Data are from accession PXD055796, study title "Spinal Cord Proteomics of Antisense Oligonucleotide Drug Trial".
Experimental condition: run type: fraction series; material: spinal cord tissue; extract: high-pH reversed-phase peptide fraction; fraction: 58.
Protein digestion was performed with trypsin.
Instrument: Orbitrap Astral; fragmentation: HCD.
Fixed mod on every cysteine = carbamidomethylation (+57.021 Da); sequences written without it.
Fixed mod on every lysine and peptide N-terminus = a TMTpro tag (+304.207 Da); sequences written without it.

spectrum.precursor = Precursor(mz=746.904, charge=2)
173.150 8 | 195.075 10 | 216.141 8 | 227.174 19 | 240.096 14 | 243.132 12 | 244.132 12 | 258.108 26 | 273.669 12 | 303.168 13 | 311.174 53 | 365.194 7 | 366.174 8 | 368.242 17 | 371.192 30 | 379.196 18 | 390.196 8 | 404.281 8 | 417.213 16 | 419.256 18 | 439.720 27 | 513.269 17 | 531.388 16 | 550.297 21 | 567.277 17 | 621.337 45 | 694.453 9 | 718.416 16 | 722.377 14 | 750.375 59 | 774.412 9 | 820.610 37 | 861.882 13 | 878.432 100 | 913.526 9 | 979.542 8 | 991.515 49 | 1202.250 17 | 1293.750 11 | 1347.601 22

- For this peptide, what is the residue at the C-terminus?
  The residue is leucine or isoleucine (L/I).

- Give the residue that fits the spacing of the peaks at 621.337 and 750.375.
  The two peaks differ by 129.038; this matches glutamate (E), residue mass 129.043.

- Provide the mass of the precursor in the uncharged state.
  The neutral mass is 1491.793 Da, from (m/z − 1.00728) × 2.

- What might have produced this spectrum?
  #1 NMAEQIIQEI - 0.99

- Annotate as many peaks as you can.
  419.256 -> b1, 550.297 -> b2, 621.337 -> b3, 750.375 -> b4, 878.432 -> b5, 991.515 -> b6, 243.132 -> y2-H2O, 371.192 -> y3-H2O, 722.377 -> a4, 227.174 -> int II, 240.096 -> int EQ-H2O, 258.108 -> int EQ

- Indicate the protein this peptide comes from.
  Transketolase (TKT, P29401), residues 265 to 274.

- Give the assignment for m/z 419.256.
  That peak, m/z 419.256, is b1: the first residue (N), charge 1+.

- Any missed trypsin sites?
  No site was missed.

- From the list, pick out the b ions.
  b1, b2, b3, b4, b5 and b6.